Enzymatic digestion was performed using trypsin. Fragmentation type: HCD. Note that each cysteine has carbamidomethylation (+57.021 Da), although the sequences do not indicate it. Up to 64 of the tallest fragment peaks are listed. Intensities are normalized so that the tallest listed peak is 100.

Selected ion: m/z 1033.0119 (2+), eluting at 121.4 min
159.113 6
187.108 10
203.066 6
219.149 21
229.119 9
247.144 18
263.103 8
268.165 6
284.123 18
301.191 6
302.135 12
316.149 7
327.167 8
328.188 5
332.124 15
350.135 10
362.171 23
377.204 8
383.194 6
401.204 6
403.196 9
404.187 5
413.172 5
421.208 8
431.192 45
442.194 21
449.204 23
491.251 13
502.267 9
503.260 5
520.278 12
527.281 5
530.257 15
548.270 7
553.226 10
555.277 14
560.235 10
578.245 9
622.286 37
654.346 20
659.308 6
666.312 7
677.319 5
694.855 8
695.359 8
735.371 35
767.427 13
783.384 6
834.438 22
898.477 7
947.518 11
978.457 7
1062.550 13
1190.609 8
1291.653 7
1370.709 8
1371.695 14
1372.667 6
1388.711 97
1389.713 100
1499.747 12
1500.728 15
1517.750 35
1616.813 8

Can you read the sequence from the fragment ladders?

The precursor's neutral mass is 2064.009 Da, given m/z 1033.0119 and charge 2+.

y ladder from the C-terminus, baseline water + proton = 19.018:
y(n) 377.204: +358.186 = an unresolved gap
y(n) 491.251: +114.047 = N
y(n) 622.286: +131.035 = M
y(n) 735.371: +113.085 = L/I
y(n) 834.438: +99.067 = V
y(n) 947.518: +113.080 = L/I
y(n) 1062.550: +115.032 = D
y(n) 1190.609: +128.059 = Q
y(n) 1291.653: +101.044 = T
y(n) 1388.711: +97.058 = P
y(n) 1517.750: +129.039 = E
y(n) 1616.813: +99.063 = V
Mass difference, last y ion to MH+: 448.20 = an unresolved gap

The b-ion series, read from the N-terminus, with a start of 1.007 (one proton):
b2 247.144: +246.137 = a gap consistent with F + V
b3 362.171: +115.027 = D
b4 449.204: +87.033 = S
b5 548.270: +99.066 = V
b6 677.319: +129.049 = E

These steps get as far as [gap 246.137]DSVEPTQDLVLMN[gap 358.186], leaving the gaps open. Any L could be I.

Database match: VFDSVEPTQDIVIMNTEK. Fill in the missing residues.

246.137 Da is VF, whose residues add up to 246.137.
358.186 Da is TEK, whose residues add up to 358.185.
The whole peptide comes to 2064.009 Da, against 2064.009 measured.

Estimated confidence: 99%
Peaks accounted for: int. SV-CO at 159.113, int. SV at 187.108, int. DS at 203.066, a2 at 219.149, int. VE at 229.119, b2 at 247.144, int. FD at 263.103, int. DSV-H2O at 284.123, int. DSV at 302.135, int. SVE at 316.149, int. PTQ at 327.167, int. DIV at 328.188, int. FDS-H2O at 332.124, int. FDS at 350.135, b3 at 362.171, y3 at 377.204, a4 at 421.208, b4-H2O at 431.192, int. PTQD at 442.194, b4 at 449.204, y4 at 491.251, a5 at 520.278, b5-H2O at 530.257, b5 at 548.270, int. PTQDI at 555.277, y5 at 622.286, int. PTQDIV at 654.346, b6-H2O at 659.308, b6 at 677.319, y12++ at 694.855, y12++ iso1 at 695.359, y6 at 735.371, y7 at 834.438, y8 at 947.518, y9 at 1062.550, y10 at 1190.609, y11 at 1291.653, y12-H2O at 1370.709, y12-NH3 at 1371.695, y12 at 1388.711, y12 iso1 at 1389.713, y13-H2O at 1499.747, y13-NH3 at 1500.728, y13 at 1517.750, y14 at 1616.813